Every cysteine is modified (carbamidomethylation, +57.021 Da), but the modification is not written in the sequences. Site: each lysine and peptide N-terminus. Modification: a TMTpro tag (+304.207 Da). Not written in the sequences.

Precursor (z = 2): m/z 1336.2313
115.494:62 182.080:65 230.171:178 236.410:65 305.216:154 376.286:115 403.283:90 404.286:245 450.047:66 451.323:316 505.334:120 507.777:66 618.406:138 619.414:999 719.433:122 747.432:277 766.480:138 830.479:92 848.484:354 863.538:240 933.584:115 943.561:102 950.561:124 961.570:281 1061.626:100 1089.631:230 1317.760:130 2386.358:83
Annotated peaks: 305.22 is cleaved tag; 404.29 is b(1); 451.32 is y(1); 505.33 is b(2); 619.41 is y(3); 747.43 is b(5); 766.48 is y(4); 830.48 is b(6)-H2O; 848.48 is b(6); 863.54 is y(5); 943.56 is b(7)-H2O; 950.56 is y(6); 961.57 is b(7); 1089.63 is b(8)
Top candidate: VTGGQTIQVETSSESPFPAK
Est. probability: 99%
Alternatives: none found
Molecular formula: C105[13C]14H193N25[15N]4O39
Calculated monoisotopic mass: 2670.4362 Da
Cleavages seen: 11 of 19
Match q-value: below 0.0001
From protein: Microtubule-associated protein 2 (Map2, P20357)
Location: 776-795
Organism: Mus musculus
Measured neutral mass: 2670.448 Da
Stretches of unproven order: G3-Q5, V9-E14, P18-A19

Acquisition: The sample was prepared from Mus musculus. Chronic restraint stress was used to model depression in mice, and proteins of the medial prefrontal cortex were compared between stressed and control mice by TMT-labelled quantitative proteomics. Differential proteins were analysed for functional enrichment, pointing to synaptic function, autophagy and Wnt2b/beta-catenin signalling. Experimental condition: material: medial prefrontal cortex. Enzyme used for proteolysis: trypsin. MS instrument: Orbitrap Fusion Lumos.